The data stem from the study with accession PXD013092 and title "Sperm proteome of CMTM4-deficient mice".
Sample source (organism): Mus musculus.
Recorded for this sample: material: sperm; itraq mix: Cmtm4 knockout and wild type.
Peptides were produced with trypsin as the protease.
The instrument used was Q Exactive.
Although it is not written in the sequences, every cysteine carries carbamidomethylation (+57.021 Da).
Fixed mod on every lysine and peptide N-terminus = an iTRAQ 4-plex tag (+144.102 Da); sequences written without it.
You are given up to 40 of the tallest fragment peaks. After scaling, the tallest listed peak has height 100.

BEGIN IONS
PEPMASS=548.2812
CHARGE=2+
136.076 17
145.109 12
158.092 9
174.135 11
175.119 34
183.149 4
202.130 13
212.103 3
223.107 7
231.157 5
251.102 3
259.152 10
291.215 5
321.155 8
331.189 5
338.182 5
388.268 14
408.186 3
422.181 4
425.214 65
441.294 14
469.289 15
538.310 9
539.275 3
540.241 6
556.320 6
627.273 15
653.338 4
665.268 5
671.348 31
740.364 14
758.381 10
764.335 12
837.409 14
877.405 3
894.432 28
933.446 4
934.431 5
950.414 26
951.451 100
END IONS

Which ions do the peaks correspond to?
* 136.076 = imm Y
* 145.109 = intact tag
* 158.092 = y1-NH3
* 174.135 = a1
* 175.119 = y1
* 202.130 = b1
* 223.107 = internal SY-CO
* 231.157 = a2
* 251.102 = internal SY
* 259.152 = b2
* 321.155 = y2-NH3
* 338.182 = y2
* 408.186 = y3-NH3
* 425.214 = y3
* 441.294 = a4
* 469.289 = b4
* 538.310 = b5-H2O
* 539.275 = precursor-H2O^2
* 540.241 = y4
* 556.320 = b5
* 627.273 = y5
* 653.338 = b6-H2O
* 671.348 = b6
* 740.364 = y6
* 758.381 = b7
* 837.409 = y7
* 877.405 = y8-NH3
* 894.432 = y8

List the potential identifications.
1. GGPLSDSYR [confident, 99%]